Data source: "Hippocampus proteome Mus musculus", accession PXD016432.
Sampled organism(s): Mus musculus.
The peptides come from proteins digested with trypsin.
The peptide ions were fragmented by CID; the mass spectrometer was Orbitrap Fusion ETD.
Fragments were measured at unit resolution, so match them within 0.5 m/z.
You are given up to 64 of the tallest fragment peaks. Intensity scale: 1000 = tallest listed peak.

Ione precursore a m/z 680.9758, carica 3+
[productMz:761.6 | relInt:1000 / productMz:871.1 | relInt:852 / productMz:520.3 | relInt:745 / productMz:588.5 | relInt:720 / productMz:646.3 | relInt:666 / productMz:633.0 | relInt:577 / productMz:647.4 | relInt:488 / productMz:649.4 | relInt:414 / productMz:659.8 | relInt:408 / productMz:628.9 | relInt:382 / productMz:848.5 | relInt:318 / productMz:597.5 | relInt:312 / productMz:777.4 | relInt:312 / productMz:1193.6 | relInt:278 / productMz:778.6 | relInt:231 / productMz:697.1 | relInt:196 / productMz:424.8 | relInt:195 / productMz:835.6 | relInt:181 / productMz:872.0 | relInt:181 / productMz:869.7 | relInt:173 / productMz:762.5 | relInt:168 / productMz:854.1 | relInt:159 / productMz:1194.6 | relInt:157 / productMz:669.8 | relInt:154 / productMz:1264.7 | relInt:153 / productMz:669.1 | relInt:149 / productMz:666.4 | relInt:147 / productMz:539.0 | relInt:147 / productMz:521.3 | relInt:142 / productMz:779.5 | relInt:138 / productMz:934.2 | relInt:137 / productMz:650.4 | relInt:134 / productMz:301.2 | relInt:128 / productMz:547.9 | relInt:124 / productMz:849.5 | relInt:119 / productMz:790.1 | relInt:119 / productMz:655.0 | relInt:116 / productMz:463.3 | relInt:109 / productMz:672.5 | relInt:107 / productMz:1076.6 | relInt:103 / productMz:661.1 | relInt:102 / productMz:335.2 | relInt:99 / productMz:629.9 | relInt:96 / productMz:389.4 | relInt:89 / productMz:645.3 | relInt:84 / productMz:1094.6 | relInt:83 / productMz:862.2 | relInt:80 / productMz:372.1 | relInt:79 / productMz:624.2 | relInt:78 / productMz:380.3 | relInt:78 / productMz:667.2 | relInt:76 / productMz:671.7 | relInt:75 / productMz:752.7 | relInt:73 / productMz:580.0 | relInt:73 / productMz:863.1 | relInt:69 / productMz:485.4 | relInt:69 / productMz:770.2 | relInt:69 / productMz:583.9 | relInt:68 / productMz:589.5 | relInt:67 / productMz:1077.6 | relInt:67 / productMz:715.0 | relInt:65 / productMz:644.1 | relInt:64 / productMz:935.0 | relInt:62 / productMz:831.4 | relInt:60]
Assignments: y2+ 335.2 | y3+ 463.3 | y4+ 520.3 | y5+ 649.4 | y6+ 777.4 | y6++ 389.4 | y7+ 848.5 | y7++ 424.8 | y11++ 644.1 | y13++ 715.0 | y15++ 835.6 | y16++ 871.1 | b2+ 301.2 | b3+ 372.1 | b4+ 485.4 | b10+ 1094.6 | b10++ 547.9 | b11+ 1193.6 | b11++ 597.5 | b12+ 1264.7 | b12++ 633.0 | b13++ 697.1 | b14++ 761.6 | b15++ 790.1 | b16++ 854.1 | b17++ 934.2 | y7-NH3+ 831.4 | b6-H2O+ 666.4 | b10-H2O+ 1076.6 | b10-H2O++ 539.0 | b11-H2O++ 588.5 | y4+ isotope 521.3 | y5+ isotope 650.4 | y7+ isotope 849.5 | b10-H2O+ isotope 1077.6 | b11+ isotope 1194.6
Peptide call: [+57.0215]-NEAIQAAHDSVAQEGQC[+57.0215]R - more likely than not, 70%; NE[+57.0215]AIQAAHDSVAQEGQC[+57.0215]R - less likely, 10%; something unlisted - less likely, 20%
The peaks do not settle the modification site.
Protein's organism: Mus musculus